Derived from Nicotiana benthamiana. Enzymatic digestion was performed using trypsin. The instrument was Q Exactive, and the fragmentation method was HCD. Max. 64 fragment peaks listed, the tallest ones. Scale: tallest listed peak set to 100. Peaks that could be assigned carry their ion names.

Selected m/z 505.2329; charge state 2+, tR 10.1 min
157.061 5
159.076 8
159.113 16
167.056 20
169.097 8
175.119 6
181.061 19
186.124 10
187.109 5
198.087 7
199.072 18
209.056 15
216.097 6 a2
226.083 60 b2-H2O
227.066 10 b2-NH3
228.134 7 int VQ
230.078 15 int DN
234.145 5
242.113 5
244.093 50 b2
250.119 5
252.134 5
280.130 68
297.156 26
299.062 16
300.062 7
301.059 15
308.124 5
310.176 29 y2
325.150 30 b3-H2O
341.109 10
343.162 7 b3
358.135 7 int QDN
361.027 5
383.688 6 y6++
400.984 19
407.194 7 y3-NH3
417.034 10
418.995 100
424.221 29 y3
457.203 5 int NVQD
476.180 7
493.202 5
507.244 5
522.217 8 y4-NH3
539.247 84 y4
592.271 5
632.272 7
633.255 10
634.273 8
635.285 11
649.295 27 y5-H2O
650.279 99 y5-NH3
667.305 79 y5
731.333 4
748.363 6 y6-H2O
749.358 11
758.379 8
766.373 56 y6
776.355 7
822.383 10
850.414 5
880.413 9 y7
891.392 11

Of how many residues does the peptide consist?
8 residues in total.

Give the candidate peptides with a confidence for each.
1. ENVQDNYK (very high)

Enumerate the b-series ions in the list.
b2 and b3.

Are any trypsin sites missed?
It has none.